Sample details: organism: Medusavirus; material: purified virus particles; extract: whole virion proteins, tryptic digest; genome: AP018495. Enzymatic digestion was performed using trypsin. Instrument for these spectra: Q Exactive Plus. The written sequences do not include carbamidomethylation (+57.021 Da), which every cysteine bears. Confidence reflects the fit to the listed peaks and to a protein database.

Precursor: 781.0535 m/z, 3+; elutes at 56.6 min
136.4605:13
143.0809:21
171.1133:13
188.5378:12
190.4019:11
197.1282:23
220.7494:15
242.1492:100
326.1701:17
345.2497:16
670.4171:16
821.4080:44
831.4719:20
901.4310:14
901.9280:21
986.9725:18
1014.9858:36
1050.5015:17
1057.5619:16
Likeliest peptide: AAVAGGLCCSVTHGAVCPIDVVK
Confidence: 0.90
PTMs: only the fixed ones; Calculated mass: 2340.1388 Da; Precursor mass error: -0.1 ppm; Intensity explained: 75%; Bond coverage: 8 of 22; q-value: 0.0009; Observed mass: 2340.139 Da
Annotated peaks:
136.4605:13 (?)
143.0809:21 (b2)
171.1133:13 (AV internal)
188.5378:12 (?)
190.4019:11 (?)
197.1282:23 (?)
220.7494:15 (?)
242.1492:100 (b3)
326.1701:17 (PID internal)
345.2497:16 (y3)
670.4171:16 (y6)
821.4080:44 (y15^2)
831.4719:20 (?)
901.4310:14 (y16^2)
901.9280:21 (y16^2 M+1)
986.9725:18 (?)
1014.9858:36 (y19^2)
1050.5015:17 (y20^2)
1057.5619:16 (y10)